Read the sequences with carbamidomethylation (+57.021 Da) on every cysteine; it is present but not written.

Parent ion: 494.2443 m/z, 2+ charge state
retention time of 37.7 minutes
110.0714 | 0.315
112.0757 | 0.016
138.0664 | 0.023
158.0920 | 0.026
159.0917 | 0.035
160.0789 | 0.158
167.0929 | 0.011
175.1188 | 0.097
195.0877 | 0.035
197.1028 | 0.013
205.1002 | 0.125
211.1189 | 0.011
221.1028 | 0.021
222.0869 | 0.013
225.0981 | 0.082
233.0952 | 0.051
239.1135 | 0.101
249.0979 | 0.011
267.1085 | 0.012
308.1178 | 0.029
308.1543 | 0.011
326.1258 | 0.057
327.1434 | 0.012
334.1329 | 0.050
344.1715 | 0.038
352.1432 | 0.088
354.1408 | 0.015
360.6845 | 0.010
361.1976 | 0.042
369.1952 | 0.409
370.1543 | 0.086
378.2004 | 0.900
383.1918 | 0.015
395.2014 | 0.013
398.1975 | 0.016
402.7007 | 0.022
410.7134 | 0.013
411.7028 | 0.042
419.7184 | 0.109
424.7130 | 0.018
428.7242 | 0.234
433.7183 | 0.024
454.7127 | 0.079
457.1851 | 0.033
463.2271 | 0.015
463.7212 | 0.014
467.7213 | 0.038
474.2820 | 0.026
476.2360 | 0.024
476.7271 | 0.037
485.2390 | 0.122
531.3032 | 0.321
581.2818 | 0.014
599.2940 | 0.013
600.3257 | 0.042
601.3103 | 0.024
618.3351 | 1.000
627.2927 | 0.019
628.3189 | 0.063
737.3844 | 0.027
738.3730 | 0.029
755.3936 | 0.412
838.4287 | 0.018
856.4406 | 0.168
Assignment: MTHSGLWR
Estimated confidence: confident
Theoretical neutral mass: 986.4756 Da | Precursor error: -1.6 ppm | Share of listed intensity explained: 85% | Precursor neutral mass: 986.474 Da | Order not shown by the fragments: none
Assignments: 110.0714 (Imm-H); 158.0920 (y1-NH3); 159.0917 (Imm-W); 175.1188 (y1); 197.1028 (internal-HS-CO); 205.1002 (a2); 211.1189 (internal-TH-CO); 221.1028 (internal-TH-H2O); 225.0981 (internal-HS); 233.0952 (b2); 239.1135 (internal-TH); 344.1715 (y2-NH3); 352.1432 (b3-H2O); 361.1976 (y2); 369.1952 (y6-H2O²⁺); 370.1543 (b3); 378.2004 (y6²⁺); 395.2014 (internal-HSGL); 419.7184 (y7-H2O²⁺); 428.7242 (y7²⁺); 457.1851 (b4); 474.2820 (y3); 485.2390 (precursor-H2O²⁺); 531.3032 (y4); 599.2940 (a6); 600.3257 (y5-H2O); 601.3103 (y5-NH3); 618.3351 (y5); 627.2927 (b6); 737.3844 (y6-H2O); 738.3730 (y6-NH3); 755.3936 (y6); 838.4287 (y7-H2O); 856.4406 (y7)

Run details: The biological source of the sample is Homo sapiens. The fragments were produced by HCD.